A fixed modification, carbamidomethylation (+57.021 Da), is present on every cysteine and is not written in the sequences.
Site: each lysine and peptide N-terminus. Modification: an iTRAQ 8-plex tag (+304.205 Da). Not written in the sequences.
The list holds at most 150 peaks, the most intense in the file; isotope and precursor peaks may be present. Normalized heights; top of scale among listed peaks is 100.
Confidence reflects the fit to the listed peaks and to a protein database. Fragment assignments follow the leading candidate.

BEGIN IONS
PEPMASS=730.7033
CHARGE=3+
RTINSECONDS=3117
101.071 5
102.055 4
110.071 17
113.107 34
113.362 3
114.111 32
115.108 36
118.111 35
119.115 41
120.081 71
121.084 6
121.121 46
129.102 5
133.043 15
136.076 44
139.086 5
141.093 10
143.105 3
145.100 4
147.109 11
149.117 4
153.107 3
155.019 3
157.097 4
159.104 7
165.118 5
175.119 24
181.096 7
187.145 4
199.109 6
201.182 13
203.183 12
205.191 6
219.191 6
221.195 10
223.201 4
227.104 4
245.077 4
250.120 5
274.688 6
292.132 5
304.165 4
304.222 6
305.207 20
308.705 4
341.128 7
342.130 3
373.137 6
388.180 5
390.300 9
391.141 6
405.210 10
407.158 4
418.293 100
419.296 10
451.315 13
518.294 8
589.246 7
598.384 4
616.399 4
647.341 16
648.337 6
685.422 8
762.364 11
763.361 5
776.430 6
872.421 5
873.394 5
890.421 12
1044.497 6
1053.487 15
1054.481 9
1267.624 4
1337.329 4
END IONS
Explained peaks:
175.119 → y1
304.165 → y2
405.210 → y3
518.294 → y4
647.341 → y5
762.364 → y6
890.421 → y7
1053.487 → y8
1267.624 → y10
418.293 → b1
616.399 → b3
776.430 → b4
388.180 → y3-NH3
872.421 → y7-H2O
873.394 → y7-NH3
598.384 → b3-H2O
390.300 → a1
181.096 → internal PT-H2O
199.109 → internal PT
245.077 → internal DE
292.132 → internal YQ
373.137 → internal QDE
407.158 → internal YQD
101.071 → imm(Q)
102.055 → imm(E)
133.043 → imm(C(cam))
136.076 → imm(Y)
113.107 → reporter ion
114.111 → reporter ion
115.108 → reporter ion
118.111 → reporter ion
119.115 → reporter ion
121.121 → reporter ion
419.296 → b1 isotope
763.361 → y6 isotope
Best hit: IPTCFTLYQDEITER (confidence 0.99)
Modifications: only the fixed ones
Elemental formula: C90[13C]7H152N23[15N]O31S
Calculated monoisotopic mass: 2189.0981 Da
Matched intensity: 64%
Bond coverage: 12 of 14
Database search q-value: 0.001
Measured neutral mass: 2189.088 Da
Order not fixed by the main ion series: P2-T3, T6-L7

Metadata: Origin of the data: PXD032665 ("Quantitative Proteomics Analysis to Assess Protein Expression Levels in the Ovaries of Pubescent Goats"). Organism of origin: Capra hircus. The sample: strain: Anhui white goat; material: ovary; itraq mix: prepubertal and pubertal ovaries. The protease here was trypsin. Recorded on Q Exactive HF.